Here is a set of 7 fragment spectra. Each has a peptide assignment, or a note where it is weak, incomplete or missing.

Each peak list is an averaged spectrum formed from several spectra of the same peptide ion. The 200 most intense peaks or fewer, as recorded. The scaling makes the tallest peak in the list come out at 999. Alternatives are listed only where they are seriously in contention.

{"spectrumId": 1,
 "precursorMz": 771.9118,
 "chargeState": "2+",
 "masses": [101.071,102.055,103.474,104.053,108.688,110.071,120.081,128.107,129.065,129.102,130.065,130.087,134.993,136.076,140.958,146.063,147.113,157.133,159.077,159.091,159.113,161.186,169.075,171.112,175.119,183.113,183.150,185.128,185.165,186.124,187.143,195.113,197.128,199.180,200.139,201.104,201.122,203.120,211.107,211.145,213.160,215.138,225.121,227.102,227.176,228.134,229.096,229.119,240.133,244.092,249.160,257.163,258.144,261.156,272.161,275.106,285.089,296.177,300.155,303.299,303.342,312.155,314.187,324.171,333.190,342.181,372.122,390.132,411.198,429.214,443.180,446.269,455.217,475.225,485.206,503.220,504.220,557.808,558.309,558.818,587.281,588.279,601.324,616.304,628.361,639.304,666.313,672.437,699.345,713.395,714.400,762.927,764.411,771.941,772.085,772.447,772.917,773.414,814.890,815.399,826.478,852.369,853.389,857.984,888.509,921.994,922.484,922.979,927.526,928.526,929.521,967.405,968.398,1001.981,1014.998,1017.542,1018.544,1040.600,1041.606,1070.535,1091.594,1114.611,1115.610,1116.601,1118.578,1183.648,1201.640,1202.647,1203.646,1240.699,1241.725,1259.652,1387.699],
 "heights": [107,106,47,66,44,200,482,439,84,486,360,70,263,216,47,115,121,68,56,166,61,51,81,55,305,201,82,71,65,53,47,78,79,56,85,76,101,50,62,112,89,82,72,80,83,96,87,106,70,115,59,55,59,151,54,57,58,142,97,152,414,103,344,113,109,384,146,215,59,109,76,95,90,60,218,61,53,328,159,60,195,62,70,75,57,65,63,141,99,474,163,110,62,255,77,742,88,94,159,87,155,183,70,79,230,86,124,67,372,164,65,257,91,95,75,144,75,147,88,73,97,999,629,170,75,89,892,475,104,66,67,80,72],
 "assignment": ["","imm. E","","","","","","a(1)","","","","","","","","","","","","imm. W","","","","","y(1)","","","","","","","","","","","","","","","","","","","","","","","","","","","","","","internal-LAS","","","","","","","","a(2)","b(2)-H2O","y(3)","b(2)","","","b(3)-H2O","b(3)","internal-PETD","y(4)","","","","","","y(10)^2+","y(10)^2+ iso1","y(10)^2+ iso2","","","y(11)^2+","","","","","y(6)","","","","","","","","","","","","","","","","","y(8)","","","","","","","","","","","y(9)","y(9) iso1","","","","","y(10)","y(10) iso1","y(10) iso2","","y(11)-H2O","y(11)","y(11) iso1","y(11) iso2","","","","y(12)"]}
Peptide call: [Acetyl]-IWSPETDLLLASR (confident, 99%)

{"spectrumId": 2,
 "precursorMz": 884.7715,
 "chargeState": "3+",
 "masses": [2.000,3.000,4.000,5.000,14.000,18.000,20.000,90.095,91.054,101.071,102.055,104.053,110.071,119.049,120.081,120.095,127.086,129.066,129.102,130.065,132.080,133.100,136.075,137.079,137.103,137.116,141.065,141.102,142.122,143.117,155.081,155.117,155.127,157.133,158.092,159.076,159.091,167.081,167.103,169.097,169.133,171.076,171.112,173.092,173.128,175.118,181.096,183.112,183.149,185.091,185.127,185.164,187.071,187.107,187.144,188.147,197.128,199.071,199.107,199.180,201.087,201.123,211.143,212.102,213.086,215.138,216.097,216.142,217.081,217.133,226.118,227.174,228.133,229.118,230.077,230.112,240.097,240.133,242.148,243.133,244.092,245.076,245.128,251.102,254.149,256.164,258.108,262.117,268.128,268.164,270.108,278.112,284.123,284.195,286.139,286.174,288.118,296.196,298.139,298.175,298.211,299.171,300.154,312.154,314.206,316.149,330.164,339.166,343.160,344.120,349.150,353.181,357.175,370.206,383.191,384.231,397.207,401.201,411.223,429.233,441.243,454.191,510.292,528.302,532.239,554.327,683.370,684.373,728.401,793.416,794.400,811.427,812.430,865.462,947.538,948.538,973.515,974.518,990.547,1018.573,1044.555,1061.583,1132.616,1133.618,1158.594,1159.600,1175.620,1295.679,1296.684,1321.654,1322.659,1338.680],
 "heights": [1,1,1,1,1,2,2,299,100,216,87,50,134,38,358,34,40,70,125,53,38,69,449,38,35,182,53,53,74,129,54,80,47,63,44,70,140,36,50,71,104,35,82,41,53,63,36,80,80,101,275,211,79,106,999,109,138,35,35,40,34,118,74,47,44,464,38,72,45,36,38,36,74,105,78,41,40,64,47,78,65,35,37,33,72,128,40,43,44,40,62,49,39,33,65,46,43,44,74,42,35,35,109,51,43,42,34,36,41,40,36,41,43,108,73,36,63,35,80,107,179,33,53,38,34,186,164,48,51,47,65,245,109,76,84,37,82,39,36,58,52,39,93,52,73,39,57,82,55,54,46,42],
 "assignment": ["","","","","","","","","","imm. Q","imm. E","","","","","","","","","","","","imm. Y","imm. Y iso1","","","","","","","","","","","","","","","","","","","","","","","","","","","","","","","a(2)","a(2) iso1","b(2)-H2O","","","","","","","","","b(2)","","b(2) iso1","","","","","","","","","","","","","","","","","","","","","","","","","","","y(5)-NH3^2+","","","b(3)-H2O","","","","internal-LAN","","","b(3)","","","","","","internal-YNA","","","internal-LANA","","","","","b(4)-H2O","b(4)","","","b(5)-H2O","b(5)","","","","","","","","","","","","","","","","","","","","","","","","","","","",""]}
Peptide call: TIVDVLD[Carboxy]ATTTLYNAK[Carboxy]QELANAR[Carboxy] (tentative, 60%)

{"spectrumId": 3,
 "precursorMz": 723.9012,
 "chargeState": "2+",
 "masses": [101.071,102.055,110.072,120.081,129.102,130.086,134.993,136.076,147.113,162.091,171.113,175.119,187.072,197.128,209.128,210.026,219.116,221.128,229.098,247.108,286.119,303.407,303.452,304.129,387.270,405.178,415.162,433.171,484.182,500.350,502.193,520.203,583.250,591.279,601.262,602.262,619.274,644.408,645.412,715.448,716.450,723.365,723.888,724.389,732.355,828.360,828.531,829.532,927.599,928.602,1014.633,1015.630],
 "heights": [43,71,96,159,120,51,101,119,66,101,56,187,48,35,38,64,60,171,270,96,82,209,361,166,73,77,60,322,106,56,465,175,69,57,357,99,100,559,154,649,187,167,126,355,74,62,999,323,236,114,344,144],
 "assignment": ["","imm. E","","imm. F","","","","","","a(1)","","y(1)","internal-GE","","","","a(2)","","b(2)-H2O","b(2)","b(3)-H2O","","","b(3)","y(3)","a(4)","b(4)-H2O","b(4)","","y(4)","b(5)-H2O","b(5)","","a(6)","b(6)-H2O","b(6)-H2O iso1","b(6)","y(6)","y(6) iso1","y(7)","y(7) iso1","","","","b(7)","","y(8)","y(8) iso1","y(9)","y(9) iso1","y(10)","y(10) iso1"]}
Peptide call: [Acetyl]-FGGESVLAGSIIVR (confident, 99%)

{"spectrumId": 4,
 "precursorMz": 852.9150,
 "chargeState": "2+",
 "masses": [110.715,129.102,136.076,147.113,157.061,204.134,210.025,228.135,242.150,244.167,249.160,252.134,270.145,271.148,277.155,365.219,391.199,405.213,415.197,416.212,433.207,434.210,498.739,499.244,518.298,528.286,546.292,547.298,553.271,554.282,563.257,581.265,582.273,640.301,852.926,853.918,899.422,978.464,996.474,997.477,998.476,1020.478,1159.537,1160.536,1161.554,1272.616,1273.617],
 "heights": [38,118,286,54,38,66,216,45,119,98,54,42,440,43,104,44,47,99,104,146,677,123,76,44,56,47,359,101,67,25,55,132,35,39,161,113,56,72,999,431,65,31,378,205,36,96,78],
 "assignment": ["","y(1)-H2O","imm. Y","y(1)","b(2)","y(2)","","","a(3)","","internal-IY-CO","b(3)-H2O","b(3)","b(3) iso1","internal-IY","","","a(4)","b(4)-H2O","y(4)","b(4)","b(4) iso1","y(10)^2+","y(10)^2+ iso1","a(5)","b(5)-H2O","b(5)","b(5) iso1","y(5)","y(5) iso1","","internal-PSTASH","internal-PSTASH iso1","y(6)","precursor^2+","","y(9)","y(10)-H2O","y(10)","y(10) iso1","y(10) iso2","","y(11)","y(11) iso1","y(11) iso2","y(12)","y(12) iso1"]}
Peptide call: [Acetyl]-GGIYLYPSTASHPDGK (confident, 99%)

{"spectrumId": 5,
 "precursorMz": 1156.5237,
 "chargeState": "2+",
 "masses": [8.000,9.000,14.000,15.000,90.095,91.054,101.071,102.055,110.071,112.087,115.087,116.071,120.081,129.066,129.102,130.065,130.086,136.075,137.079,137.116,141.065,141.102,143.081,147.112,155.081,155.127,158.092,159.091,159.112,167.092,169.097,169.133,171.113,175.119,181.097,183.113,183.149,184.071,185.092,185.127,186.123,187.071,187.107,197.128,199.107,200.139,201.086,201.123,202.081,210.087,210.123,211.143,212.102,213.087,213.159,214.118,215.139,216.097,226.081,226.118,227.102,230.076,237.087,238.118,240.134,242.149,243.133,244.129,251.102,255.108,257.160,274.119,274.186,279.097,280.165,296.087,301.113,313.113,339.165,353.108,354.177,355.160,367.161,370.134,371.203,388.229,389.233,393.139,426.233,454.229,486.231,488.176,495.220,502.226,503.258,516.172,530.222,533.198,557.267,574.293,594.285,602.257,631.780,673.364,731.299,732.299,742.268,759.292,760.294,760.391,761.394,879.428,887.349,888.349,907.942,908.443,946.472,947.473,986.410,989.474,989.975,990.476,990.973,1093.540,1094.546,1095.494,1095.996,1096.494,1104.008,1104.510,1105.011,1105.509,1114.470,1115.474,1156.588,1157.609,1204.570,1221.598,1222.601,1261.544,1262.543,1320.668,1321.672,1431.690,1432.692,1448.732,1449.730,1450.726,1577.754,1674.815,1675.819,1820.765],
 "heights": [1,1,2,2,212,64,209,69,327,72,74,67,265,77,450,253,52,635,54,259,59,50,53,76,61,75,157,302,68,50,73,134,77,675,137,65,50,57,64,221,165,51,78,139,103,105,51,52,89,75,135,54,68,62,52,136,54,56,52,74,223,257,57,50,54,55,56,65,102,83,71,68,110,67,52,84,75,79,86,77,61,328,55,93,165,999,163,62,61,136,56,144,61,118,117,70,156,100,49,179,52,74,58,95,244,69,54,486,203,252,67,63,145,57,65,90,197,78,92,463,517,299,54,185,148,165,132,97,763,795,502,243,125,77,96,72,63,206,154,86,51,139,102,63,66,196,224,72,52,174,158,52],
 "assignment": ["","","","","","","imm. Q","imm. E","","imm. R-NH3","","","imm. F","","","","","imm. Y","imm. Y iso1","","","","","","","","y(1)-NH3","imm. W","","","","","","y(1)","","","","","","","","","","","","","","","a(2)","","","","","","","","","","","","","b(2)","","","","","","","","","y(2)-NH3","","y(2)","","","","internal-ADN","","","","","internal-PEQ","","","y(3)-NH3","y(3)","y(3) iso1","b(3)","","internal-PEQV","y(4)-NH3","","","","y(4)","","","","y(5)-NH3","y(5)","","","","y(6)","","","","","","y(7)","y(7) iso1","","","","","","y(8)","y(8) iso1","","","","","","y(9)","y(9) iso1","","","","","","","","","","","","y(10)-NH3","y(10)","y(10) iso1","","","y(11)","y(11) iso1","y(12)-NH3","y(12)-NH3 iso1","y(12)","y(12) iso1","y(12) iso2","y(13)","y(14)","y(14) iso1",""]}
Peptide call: NDYGM[Carbamidomethyl]PEQVQFWSVADNVR (confident, 99%)

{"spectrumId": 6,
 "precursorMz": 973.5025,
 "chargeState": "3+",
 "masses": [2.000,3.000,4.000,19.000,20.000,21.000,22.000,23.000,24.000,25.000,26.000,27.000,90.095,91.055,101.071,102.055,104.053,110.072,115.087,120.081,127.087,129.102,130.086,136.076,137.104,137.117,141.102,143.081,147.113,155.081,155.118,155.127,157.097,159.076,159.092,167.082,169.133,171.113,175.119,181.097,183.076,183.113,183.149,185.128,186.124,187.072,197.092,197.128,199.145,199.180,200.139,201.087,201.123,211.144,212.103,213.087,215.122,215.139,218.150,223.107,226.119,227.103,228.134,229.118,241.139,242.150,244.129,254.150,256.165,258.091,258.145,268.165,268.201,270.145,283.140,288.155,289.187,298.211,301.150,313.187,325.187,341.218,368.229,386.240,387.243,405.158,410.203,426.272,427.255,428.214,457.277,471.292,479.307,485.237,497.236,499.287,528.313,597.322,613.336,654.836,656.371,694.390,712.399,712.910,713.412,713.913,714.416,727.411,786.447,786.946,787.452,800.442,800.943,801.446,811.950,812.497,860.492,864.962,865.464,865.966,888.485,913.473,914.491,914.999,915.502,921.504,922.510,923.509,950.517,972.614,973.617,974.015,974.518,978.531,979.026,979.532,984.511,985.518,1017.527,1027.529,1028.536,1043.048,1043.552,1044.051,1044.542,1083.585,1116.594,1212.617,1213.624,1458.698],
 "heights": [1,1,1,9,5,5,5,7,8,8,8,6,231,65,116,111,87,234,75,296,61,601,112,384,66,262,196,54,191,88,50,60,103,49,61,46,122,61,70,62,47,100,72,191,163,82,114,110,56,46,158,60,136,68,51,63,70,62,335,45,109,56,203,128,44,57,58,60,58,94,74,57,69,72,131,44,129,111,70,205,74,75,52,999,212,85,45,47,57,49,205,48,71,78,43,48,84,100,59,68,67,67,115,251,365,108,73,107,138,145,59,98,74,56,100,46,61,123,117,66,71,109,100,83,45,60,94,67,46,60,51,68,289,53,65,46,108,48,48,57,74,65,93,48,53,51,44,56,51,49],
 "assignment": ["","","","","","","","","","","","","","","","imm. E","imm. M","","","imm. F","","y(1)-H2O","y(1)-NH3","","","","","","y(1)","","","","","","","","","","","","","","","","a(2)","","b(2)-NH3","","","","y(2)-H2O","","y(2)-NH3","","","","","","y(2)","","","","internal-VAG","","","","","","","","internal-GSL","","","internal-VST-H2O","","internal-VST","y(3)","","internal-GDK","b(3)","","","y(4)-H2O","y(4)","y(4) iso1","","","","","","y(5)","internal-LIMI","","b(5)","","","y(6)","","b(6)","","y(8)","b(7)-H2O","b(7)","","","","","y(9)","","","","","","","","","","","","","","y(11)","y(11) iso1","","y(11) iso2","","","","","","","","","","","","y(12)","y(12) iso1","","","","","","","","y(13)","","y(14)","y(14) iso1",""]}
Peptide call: VNVGDKVSTGSLIMIF[Nitro]EVAGEAGAAAPAAK (confident, 99%)

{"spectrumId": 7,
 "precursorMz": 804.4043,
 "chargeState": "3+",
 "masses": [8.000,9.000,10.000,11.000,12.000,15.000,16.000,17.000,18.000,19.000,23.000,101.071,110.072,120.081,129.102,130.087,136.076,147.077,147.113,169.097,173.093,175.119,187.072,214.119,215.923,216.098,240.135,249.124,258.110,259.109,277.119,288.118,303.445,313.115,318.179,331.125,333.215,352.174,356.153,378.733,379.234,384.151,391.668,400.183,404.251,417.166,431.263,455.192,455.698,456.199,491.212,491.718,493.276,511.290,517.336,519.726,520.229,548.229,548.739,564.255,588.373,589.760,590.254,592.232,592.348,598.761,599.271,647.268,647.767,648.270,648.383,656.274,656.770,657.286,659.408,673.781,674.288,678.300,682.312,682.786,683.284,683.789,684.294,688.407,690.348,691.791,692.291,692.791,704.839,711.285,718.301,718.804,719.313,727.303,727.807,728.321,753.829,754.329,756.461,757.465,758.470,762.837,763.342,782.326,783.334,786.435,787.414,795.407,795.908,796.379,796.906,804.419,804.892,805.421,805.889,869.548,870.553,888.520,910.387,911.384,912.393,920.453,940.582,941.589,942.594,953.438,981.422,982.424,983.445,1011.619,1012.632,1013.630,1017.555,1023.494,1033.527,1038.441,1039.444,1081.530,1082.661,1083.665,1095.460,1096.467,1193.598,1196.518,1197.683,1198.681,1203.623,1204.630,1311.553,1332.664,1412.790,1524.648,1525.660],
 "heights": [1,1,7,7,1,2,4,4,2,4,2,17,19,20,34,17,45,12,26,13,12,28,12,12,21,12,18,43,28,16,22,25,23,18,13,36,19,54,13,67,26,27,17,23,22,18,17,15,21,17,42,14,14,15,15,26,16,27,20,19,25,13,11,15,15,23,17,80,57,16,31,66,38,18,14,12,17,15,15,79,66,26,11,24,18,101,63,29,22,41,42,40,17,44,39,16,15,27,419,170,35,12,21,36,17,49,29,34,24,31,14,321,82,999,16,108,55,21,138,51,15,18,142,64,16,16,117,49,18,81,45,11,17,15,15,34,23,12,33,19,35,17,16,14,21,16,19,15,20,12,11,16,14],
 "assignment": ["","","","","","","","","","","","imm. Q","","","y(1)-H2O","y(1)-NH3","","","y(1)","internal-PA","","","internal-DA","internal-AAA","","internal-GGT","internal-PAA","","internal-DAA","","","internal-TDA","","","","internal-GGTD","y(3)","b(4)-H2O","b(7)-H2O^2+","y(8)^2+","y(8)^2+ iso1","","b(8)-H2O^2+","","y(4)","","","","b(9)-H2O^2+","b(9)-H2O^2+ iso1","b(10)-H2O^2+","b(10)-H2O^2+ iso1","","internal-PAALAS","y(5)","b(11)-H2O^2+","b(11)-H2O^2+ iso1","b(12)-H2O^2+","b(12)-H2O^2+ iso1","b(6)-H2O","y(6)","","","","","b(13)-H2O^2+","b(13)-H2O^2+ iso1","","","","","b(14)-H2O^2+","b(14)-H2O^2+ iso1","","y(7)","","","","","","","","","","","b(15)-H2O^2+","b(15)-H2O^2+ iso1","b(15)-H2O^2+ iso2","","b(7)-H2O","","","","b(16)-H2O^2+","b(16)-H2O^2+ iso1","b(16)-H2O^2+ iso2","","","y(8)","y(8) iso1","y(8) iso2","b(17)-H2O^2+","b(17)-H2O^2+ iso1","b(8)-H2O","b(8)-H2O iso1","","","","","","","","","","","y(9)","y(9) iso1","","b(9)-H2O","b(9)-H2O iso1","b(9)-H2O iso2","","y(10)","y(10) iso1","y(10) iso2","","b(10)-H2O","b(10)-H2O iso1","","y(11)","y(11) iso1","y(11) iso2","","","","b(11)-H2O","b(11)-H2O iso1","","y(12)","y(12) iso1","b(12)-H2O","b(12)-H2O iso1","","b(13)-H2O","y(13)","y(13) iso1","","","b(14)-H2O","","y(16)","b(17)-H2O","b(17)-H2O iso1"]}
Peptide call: GGGR[Acetyl]PDM[Oxidation]AQAGGTDAAALPAALASVK (fairly confident, 90%)

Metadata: Species sampled: Escherichia coli. The fragments were produced by HCD.